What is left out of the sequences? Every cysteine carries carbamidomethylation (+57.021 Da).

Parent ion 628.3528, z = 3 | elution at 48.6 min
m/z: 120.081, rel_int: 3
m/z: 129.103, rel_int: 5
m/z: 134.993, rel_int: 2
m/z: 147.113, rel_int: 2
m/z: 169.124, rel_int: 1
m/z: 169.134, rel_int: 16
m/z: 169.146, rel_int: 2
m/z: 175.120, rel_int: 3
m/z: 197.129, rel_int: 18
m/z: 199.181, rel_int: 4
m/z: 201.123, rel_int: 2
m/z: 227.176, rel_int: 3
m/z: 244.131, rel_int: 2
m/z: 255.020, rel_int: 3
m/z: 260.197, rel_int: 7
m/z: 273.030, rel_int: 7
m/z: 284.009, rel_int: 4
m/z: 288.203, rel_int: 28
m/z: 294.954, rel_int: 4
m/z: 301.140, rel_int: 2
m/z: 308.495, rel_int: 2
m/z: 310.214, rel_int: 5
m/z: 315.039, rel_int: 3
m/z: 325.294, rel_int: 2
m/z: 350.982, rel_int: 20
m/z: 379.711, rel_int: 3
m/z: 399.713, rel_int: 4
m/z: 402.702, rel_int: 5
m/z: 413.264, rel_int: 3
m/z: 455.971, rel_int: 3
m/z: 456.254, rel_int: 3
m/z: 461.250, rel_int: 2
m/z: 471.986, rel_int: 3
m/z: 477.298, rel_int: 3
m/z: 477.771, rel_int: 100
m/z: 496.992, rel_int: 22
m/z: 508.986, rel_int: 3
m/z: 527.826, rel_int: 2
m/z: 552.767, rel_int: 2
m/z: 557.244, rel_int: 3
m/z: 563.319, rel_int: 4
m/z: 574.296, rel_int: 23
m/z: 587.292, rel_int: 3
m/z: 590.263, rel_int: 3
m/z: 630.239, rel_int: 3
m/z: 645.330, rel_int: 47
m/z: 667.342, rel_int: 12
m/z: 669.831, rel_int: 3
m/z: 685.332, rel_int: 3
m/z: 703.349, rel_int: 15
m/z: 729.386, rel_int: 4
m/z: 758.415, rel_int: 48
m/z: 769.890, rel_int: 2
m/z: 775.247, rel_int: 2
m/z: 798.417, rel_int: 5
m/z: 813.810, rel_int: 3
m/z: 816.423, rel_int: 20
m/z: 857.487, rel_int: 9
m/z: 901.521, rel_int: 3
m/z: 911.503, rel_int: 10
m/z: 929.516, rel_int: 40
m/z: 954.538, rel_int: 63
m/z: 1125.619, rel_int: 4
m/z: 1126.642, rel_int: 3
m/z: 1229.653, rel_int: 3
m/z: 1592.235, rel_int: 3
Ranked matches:
1. IIKENMSIPVIANGDIR (confident, 99%)
Modified residues: none
Calculated monoisotopic mass: 1882.0346 Da
Matched intensity: 72%
Neutral mass: 1882.037 Da
Order not shown by the fragments: K3-M6, N13-D15
Labelled peaks: 169.13 -> b3-H2O 2+; 175.12 -> y1; 197.13 -> internal-PV; 199.18 -> a2; 201.12 -> internal-SI; 227.18 -> b2; 288.20 -> y2; 310.21 -> internal-IPV; 379.71 -> y7 2+; 399.71 -> b7-H2O 2+; 456.25 -> b8-H2O 2+; 477.77 -> y9 2+; 563.32 -> b10 2+; 574.30 -> y5; 645.33 -> y6; 729.39 -> b6; 758.42 -> y7; 798.42 -> b15 2+; 816.42 -> b7; 857.49 -> y8; 901.52 -> a8; 911.50 -> b8-H2O; 929.52 -> b8; 954.54 -> y9; 1125.62 -> b10

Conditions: The sample material stems from Homo sapiens. The sample was digested using trypsin. Precursor fragmentation: HCD.